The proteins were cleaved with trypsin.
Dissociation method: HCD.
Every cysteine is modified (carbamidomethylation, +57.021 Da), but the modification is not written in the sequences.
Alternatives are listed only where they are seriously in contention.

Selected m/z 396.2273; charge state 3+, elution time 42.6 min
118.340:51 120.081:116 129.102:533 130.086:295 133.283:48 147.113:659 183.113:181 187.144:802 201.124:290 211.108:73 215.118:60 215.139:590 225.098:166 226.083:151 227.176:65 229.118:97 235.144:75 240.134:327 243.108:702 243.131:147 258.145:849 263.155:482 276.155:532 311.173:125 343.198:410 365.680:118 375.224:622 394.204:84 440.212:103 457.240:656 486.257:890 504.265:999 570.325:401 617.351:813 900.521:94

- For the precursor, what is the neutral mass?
  1185.660 Da, i.e. (m/z − 1.00728) × 3.

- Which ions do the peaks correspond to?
  y1-H2O at 129.102, y1-NH3 at 130.086, y1 at 147.113, a2 at 187.144, internal-EV-CO at 201.124, internal-EV-H2O at 211.108, b2 at 215.139, internal-IL at 227.176, internal-EV at 229.118, internal-QN at 243.108, internal-LE at 243.131, y2-H2O at 258.145, y2 at 276.155, b3 at 343.198, y3 at 375.224, b4-NH3 at 440.212, b4 at 457.240, y4-H2O at 486.257, y4 at 504.265, b5 at 570.325, y5 at 617.351

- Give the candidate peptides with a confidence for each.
  TLQNILEVEK
Assignment confidence: very high, 99%